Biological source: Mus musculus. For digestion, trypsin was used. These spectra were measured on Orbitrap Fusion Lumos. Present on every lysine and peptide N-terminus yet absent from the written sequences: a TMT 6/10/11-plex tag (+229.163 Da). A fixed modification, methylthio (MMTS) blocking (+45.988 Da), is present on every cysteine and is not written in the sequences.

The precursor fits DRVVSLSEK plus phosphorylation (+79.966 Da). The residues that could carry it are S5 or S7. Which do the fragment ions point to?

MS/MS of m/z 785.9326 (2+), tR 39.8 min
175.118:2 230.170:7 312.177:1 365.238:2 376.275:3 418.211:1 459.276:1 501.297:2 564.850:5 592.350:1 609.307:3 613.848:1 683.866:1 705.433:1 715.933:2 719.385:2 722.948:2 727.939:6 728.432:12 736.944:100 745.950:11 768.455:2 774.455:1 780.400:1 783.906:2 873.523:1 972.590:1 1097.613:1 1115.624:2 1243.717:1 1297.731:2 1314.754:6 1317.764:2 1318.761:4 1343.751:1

The assignment to S5 agrees with y3+ at 592.350 and y4+ at 705.433, while the assignment to S7 does not. Localized to S5: DRVVS(ph)LSEK.

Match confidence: near certain, 99%
Peak identities:
- 736.944: prec-H3PO4++
- 230.170: intact tag
- 564.850: y8-H3PO4++
- 376.275: y1+
- 501.297: b2+
- 768.455: b5-H3PO4+
- 774.455: y5-H3PO4+
- 705.433: y4+
- 1097.613: b8-H3PO4+
- 873.523: y6-H3PO4+
- 592.350: y3+
- 972.590: y7-H3PO4+